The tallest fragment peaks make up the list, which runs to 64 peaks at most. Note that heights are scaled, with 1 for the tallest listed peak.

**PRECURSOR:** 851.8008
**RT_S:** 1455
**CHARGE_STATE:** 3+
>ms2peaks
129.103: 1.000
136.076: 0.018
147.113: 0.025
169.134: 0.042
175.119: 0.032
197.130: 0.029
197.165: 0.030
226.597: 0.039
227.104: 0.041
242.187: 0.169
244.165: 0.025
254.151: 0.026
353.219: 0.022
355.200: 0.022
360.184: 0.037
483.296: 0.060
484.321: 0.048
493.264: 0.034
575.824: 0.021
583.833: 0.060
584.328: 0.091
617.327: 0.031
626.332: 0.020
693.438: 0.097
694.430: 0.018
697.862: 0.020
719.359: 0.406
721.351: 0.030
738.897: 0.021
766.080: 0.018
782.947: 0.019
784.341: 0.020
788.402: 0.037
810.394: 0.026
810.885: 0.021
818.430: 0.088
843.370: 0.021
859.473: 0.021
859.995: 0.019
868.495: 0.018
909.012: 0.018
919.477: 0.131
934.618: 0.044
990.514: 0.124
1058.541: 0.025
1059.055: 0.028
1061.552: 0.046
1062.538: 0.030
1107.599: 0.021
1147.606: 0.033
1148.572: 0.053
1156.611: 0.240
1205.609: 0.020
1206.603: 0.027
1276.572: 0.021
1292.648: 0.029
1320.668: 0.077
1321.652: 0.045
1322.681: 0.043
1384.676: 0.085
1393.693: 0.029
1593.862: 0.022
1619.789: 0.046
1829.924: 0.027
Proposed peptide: LKPVGTKPIPETSGSAATVPESSTAK
Probability correct: 99%
Other contenders: nothing close
Mods: none | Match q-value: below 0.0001 | Order not shown by the fragments: L1-K2, P3-V4, G5-K7, P8-I9, P10-E11, P20-E21, S22-A25
Fragment matches:
129.103 → y1-H2O+
719.359 → y7+
1156.611 → y24++
242.187 → b2+
919.477 → y9+
990.514 → y10+
818.430 → y8+
483.296 → int. PVGTK
1148.572 → y12+
1061.552 → y11+
1619.789 → y17+
934.618 → b9+
169.134 → int. PV-CO
227.104 → int. PE
360.184 → y7++
493.264 → y5+
1147.606 → y24-H2O++
197.130 → int. PV
1393.693 → y15+
1292.648 → y14+
1829.924 → y19+
1206.603 → y13+ isotope
254.151 → int. PVG
810.394 → y17++
1058.541 → y22++
147.113 → y1+
355.200 → int. PVGT
859.473 → b18-H2O++
1205.609 → y13+
868.495 → b18++
909.012 → b19-H2O++

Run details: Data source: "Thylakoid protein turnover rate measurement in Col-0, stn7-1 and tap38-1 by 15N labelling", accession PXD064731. Species of origin: Arabidopsis thaliana. Conditions of this sample: strain: Col-0; genotype: wild type; treatment: 15N metabolic labelling. The protein sample was treated with trypsin for digestion. Fragmentation: HCD; instrument: Orbitrap Exploris 240.